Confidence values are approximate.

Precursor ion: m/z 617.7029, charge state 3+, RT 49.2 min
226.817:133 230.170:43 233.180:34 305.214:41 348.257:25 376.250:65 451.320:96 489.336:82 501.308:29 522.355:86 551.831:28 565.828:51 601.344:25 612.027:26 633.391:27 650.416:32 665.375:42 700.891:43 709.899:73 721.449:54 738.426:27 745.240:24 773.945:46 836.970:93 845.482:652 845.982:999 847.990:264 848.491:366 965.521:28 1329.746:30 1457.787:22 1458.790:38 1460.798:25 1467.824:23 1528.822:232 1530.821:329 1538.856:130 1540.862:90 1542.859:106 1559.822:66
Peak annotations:
| m/z | ion |
|---|---|
| 451.320 | y1 +K[TMTpro] |
| 522.355 | y2 +A |
| 650.416 | y3 +Q |
| 721.449 | y4 +A |
| 965.521 | y6 +DE |
| 738.426 | y10++ |
| 376.250 | b1 +[TMTpro]-A |
| 489.336 | b2 +I |
| 501.308 | b6++ |
| 565.828 | b7++ +E |
| 601.344 | b8++ +A |
| 1329.746 | b9 +Q |
| 665.375 | b9++ |
| 700.891 | b10++ +A |
| 633.391 | y3-NH3 |
| 348.257 | a1 |
| 612.027 | precursor-NH3+++ |
| 305.214 | cleaved tag |
Interpretation: [TMTpro]-AIQIRDEAQAK[TMTpro]
P(correct): 99%
PTMs: a TMTpro tag on the N-terminus and a TMTpro tag on K11; Elemental formula: C68[13C]14H141N19[15N]4O24; Calculated monoisotopic mass: 1850.0871 Da; Precursor mass error: -0.1 ppm; Intensity explained: 18%; Source protein: Uncharacterized protein (Bd2697, Q6MJS2); Location: 140-150; Organism: Bdellovibrio bacteriovorus; Observed mass: 1850.087 Da

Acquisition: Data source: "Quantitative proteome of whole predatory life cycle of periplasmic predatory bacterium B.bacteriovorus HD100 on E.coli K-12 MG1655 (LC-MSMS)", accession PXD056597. Sample origin: Bdellovibrio bacteriovorus HD100. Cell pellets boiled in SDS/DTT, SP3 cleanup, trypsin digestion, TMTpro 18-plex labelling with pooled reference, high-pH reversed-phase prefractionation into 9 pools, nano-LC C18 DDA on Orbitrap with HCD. Conditions of this sample: strain: HD100 and K-12 MG1655; material: cell pellet; genotype: wild type; medium: Ca/HEPES buffer. Proteins were digested with trypsin. Acquisition instrument: Orbitrap Fusion Lumos.